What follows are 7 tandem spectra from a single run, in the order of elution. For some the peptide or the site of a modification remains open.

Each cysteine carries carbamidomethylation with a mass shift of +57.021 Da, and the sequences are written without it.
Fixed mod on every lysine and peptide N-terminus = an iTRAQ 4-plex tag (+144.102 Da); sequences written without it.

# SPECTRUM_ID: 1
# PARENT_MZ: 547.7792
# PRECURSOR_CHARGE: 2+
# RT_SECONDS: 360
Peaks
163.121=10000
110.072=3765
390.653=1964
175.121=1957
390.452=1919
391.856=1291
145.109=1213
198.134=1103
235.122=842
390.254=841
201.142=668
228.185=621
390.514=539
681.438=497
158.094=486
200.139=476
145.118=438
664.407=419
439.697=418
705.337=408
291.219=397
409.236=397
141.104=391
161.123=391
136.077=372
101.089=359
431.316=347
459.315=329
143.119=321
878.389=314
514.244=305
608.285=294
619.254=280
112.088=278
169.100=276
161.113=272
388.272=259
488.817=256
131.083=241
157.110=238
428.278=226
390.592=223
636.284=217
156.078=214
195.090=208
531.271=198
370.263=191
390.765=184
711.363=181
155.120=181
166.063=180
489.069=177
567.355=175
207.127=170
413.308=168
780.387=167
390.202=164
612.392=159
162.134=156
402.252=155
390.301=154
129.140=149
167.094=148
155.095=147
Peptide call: unknown

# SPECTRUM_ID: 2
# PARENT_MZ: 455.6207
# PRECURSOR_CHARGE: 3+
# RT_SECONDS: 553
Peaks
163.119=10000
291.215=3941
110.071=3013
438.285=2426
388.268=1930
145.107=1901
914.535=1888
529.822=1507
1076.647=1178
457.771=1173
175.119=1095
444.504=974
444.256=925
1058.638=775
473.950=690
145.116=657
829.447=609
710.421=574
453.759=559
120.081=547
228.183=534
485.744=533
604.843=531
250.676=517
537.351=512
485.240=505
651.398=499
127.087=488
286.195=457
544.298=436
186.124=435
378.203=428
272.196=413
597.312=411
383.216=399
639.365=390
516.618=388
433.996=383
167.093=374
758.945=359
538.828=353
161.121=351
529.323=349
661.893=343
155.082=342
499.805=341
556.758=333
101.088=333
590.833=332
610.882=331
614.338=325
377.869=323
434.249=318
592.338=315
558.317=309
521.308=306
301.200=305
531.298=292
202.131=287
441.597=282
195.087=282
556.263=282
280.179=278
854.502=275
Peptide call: no reliable match

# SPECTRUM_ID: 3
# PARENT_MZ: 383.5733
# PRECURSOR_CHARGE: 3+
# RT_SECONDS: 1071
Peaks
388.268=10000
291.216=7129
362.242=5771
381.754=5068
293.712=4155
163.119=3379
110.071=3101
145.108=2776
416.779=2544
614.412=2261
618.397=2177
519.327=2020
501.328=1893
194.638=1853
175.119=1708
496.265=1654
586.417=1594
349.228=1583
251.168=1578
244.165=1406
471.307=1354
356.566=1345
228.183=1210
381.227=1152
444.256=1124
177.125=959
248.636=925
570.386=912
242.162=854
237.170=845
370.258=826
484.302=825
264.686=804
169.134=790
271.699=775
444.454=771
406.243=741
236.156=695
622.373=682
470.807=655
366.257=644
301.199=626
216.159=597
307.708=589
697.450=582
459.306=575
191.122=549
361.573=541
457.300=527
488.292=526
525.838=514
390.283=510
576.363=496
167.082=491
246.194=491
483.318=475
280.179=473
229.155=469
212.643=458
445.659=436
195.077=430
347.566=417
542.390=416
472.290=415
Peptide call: SRFLNVLR
Estimated confidence: likely, 80%
Lower-ranked matches: RVTIM(ox)PK - long shot, 15%
Peak labels, taking the likeliest candidate: 175.119: y1; 501.328: y4; 251.168: y4²⁺; 614.412: y5; 307.708: y5²⁺; 459.306: y7²⁺; 370.258: y3-NH3; 483.318: y4-H2O; 484.302: y4-NH3

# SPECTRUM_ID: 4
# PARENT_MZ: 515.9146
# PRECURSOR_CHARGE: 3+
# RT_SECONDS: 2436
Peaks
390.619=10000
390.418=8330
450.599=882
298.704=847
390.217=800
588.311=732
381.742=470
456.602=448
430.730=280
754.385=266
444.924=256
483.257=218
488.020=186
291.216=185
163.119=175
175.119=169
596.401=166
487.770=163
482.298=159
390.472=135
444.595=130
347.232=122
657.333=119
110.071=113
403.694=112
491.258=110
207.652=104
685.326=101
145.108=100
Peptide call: SVQEGENPDDGVR
Estimated confidence: toss-up, 60%
Peak labels: 175.119: y1; 588.311: b4; 145.108: tag ion

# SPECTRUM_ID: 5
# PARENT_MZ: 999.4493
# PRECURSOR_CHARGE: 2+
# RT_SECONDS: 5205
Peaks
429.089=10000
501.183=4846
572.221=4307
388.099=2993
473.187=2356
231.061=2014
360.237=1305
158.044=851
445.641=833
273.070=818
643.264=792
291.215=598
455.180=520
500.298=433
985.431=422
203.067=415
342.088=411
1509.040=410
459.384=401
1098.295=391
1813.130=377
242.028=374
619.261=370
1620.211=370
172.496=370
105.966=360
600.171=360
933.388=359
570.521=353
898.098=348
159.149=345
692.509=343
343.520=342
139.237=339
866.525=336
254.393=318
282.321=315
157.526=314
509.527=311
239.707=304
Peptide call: none found

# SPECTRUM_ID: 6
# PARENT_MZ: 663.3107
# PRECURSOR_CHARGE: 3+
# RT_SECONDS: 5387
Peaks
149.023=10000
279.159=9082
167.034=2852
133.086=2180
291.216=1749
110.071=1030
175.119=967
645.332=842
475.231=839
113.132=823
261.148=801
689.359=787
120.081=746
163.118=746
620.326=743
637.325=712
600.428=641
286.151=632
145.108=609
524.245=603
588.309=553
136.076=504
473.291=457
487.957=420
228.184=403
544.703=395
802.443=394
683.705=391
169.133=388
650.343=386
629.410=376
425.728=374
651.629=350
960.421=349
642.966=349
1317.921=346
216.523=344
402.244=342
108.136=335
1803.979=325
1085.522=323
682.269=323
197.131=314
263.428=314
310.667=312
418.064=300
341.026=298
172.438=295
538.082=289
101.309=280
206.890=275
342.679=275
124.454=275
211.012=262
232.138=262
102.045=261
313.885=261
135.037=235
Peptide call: no peptide assigned

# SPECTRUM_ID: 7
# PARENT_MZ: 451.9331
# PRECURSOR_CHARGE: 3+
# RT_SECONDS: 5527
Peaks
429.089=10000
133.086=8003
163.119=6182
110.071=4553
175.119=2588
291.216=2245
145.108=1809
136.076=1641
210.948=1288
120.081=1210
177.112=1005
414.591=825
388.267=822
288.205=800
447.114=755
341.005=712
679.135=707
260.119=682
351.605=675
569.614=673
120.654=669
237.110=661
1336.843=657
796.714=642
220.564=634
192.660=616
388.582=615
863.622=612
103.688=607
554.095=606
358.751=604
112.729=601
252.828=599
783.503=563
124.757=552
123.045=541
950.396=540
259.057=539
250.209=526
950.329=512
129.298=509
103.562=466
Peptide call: no reliable match

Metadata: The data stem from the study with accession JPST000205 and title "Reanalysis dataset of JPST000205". Biological source: Homo sapiens. For digestion, trypsin was used. The instrument was LTQ Orbitrap Velos.